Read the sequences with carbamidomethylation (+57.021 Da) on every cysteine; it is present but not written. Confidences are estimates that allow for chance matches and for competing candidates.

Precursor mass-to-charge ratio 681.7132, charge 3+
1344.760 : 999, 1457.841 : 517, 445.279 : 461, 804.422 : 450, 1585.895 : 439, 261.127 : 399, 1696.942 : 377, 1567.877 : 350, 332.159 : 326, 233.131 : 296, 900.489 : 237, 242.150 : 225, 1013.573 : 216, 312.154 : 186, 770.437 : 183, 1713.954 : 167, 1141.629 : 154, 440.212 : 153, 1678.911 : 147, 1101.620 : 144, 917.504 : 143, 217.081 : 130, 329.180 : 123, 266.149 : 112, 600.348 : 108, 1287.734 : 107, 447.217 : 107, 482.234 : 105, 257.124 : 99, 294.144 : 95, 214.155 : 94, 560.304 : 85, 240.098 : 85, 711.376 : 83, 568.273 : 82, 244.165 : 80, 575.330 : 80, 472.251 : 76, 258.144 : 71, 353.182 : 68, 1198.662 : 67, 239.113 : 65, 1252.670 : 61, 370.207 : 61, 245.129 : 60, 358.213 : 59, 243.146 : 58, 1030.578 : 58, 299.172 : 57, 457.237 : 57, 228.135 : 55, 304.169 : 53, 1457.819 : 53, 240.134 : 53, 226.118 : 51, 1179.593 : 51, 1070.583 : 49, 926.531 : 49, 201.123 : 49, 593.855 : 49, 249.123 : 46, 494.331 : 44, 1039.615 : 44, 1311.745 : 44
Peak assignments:
445.279 → y(4)
560.304 → y(5) +D
770.437 → y(7) +PL
926.531 → y(8) +R
1039.615 → y(9) +L
593.855 → y(10)++ +F
1287.734 → y(11) +T
1344.760 → y(12) +G
1457.841 → y(13) +I
1585.895 → y(14) +Q
1713.954 → y(15) +Q
217.081 → b(2) +ES
258.144 → y(2)-NH3
1567.877 → y(14)-H2O
1696.942 → y(15)-NH3
312.154 → b(3)-H2O
440.212 → b(4)-H2O
568.273 → b(5)-H2O
201.123 → internal-SL
214.155 → internal-LQ-CO
242.150 → internal-LQ
249.123 → internal-TF
257.124 → internal-QQ
299.172 → internal-QIG
329.180 → internal-SLQ
370.207 → internal-LQQ
457.237 → internal-SLQQ
Best hit: ESLQQIGTFLRPLDLGQK
Match confidence: confident
Mass error: +0.8 ppm; Matched intensity: 54%; Bonds covered: 12 of 17; Protein: 3-dehydroquinate synthase (aroB, B1XKA0); Position in protein: 21-38; Measured neutral mass: 2042.118 Da

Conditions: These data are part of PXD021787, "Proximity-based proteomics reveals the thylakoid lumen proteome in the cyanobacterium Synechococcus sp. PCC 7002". The study covers Synechococcus sp. and Picosynechococcus sp. PCC 7002. Sample details: strain: PCC 7002; material: cells; medium: A+ medium, 37 °C, continuous light; treatment: biotin-phenol 2.5 mM 30 min then H2O2 10 mM 1 min (APEX2 labelling); extract: streptavidin enrichment of biotinylated proteins, on-bead trypsin digest. Proteolysis: trypsin. Spectra were acquired on Q Exactive HF-X. Fragments with a clear isotope pattern were recalculated as singly charged ions.